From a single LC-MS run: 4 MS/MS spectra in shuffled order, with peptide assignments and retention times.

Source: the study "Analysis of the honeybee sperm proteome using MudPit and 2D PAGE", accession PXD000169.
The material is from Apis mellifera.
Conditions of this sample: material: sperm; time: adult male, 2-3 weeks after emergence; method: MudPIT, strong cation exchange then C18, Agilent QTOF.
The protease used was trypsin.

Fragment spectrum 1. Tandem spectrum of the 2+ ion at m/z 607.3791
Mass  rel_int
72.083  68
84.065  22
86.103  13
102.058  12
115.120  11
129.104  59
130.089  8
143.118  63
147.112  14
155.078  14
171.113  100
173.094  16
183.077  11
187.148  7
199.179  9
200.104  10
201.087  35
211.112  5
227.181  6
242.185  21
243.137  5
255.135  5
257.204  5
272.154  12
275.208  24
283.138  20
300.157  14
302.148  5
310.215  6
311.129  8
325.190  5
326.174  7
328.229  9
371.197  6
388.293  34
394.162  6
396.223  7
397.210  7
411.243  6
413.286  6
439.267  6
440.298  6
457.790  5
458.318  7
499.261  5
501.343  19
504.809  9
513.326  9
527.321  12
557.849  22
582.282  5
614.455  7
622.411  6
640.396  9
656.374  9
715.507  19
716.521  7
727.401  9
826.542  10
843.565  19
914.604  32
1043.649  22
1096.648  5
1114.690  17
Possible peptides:
1. VAEAQTLLLKK (99%)
What each peak is:
y1: 147.112
y2: 275.208
y3: 388.293
y5: 614.455
y6: 715.507
y7: 843.565
y8: 914.604
y9: 1043.649
y10: 1114.690
y10^2: 557.849
b2: 171.113
b3: 300.157
b4: 371.197
b5: 499.261
y1-H2O: 129.104
y1-NH3: 130.089
y7-NH3: 826.542
y7-H2O^2: 413.286
y9-H2O^2: 513.326
b6-H2O: 582.282
a2: 143.118
int AE-CO: 173.094
int AE-H2O: 183.077
int AQ: 200.104
int AE: 201.087
int LK: 242.185
int TLL-H2O: 310.215
int TLL: 328.229
immonium V: 72.083
immonium E: 102.058
y6 iso1: 716.521
Eluted at 11.1 min

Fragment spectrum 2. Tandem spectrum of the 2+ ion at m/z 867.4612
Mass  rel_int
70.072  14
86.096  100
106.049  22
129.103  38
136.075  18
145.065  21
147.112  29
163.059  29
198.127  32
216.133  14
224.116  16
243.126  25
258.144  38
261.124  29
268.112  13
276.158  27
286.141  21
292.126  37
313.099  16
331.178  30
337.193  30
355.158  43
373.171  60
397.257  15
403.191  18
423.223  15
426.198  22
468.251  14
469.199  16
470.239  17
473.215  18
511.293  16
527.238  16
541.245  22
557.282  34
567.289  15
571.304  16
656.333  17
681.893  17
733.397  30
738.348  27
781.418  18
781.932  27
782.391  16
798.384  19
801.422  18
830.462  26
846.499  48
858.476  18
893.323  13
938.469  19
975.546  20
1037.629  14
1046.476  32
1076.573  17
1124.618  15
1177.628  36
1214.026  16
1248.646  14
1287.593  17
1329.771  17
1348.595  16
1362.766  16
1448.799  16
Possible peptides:
1. GDISLATTEISKLEEK (99%)
What each peak is:
y1: 147.112
y2: 276.158
y6: 733.397
y7: 846.499
y8: 975.546
y9: 1076.573
y10: 1177.628
y11: 1248.646
y13: 1448.799
y14^2: 781.418
b3: 286.141
b4: 373.171
b6: 557.282
b13: 1329.771
y1-H2O: 129.103
y15-NH3^2: 830.462
b4-H2O: 355.158
b5-H2O: 468.251
a2: 145.065
a3: 258.144
prec-H2O^2: 858.476
int SK-H2O: 198.127
int SK: 216.133
immonium L/I: 86.096
y14^2 iso1: 781.932
Eluted at 20.7 min

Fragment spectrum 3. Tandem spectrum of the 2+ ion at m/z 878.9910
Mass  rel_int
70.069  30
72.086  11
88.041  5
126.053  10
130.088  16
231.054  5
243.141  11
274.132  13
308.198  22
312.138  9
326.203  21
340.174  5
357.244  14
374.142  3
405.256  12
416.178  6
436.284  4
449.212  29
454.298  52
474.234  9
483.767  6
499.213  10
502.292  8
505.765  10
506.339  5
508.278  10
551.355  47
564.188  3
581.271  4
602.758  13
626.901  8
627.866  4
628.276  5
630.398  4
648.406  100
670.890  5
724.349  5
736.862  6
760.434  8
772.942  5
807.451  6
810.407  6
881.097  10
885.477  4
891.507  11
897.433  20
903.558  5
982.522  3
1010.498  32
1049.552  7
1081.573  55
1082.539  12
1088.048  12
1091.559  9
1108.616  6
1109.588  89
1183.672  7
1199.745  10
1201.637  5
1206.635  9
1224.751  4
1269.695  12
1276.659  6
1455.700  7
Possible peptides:
1. [Acetyl]-MNNRPLELVPPPPLK (99%)
What each peak is:
y3: 357.244
y4: 454.298
y5: 551.355
y6: 648.406
y11: 1199.745
b7: 897.433
b7^2: 449.212
b8: 1010.498
b8^2: 505.765
b9: 1109.588
b10: 1206.635
y1-NH3: 130.088
b9-H2O: 1091.559
a3: 374.142
a8: 982.522
a9: 1081.573
int PPL: 308.198
int PPPL: 405.256
Eluted at 24.1 min

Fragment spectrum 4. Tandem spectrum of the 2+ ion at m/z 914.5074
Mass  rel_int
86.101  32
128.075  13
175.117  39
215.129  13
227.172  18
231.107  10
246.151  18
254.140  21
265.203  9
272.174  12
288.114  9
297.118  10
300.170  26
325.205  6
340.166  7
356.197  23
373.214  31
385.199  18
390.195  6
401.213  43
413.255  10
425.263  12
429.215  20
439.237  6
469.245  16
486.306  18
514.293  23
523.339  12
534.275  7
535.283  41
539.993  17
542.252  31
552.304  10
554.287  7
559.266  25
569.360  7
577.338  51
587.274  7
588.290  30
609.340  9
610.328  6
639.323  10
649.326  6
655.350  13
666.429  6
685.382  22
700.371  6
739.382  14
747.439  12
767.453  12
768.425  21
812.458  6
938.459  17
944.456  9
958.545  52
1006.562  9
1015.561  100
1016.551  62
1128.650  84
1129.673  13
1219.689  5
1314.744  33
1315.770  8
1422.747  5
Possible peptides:
1. ITGEIWLGPNAVLAFAR (99%)
What each peak is:
y1: 175.117
y2: 246.151
y5: 577.338
y7: 747.439
y9: 958.545
y10: 1015.561
y11: 1128.650
y12: 1314.744
b4: 401.213
b5: 514.293
b6: 700.371
b3-H2O: 254.140
a4: 373.214
int TGE: 288.114
int GPNA: 340.166
int IWL: 413.255
int EIW: 429.215
y10 iso1: 1016.551
y12 iso1: 1315.770
Eluted at 33.0 min